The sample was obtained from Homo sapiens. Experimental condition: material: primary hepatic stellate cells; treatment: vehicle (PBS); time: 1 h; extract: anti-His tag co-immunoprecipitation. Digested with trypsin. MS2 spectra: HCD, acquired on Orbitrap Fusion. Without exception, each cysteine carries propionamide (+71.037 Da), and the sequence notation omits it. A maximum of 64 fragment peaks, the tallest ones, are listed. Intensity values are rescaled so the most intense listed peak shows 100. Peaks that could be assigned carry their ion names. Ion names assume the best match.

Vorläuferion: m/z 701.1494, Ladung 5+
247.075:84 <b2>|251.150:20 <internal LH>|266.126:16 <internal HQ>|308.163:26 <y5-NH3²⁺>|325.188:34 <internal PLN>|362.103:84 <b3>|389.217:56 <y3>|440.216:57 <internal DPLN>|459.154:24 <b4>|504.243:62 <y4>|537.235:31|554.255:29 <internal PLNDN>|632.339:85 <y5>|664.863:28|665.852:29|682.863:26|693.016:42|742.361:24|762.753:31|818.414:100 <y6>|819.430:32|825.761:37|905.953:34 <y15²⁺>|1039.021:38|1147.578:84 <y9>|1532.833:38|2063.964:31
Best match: N[Deamidated]MDPLNDNIATLLHQSSDKFVSELWKDVDR
Confidence: 85%
Modified residues: deamidation on N1; Formula: C152H237N41O52S; Monoisotopic mass: 3500.6882 Da; Explained intensity: 67%; Bonds covered: 9 of 29; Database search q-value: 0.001; Protein: Myosin-9 (MYH9, P35579); Species: Homo sapiens; Observed mass: 3500.711 Da; Order not shown by the fragments: N1-M2, L5-Q15, S16-V21, S22-L24, V28-R30